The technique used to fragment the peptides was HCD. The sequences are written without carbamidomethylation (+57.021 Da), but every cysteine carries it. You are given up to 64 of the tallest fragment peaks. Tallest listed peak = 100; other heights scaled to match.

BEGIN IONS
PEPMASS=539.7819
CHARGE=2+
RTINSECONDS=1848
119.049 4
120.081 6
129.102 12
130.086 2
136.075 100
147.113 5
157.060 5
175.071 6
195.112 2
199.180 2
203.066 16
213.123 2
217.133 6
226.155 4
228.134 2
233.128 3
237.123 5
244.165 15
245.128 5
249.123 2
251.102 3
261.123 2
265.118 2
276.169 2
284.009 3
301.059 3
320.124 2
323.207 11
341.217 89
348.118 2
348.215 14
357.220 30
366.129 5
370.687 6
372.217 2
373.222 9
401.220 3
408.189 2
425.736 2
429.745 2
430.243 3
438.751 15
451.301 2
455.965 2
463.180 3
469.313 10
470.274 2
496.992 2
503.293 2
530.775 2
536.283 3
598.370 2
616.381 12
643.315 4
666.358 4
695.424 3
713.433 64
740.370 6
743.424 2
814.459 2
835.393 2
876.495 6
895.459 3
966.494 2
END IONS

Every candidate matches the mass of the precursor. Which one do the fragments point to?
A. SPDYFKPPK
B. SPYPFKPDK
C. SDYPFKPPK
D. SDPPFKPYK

C = SDYPFKPPK. Matched b and y ions per candidate: 7 for A, 1 for B, 13 for C and 4 for D.

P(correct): 99%
Assignments: imm. Y 136.075, y3 341.217, y6 713.433, y6²⁺ 357.220, b2 203.066, y7²⁺ 438.751, y2 244.165, y5 616.381, y1-H2O 129.102, y3-H2O 323.207, y4 469.313, int. PFK 373.222, y7 876.495, imm. F 120.081, int. PF-CO 217.133, a2 175.071, b3 366.129, y1 147.113, int. PF 245.128, y2-H2O 226.155, int. YPFK 536.283, int. YP-CO 233.128, y7-NH3²⁺ 430.243, b4 463.180, int. PFKP 470.274, b7 835.393, int. FK 276.169, int. YP 261.123, y4-H2O 451.301, parent-H2O²⁺ 530.775, b3-H2O 348.118, y1-NH3 130.086, int. PP 195.112, int. YPF 408.189
Further peaks fit a co-eluting peptide: IATQYLTNR, 2+, precursor 540.30. Ions: y4 503.293, y5 666.358, y7 895.459, y8 966.494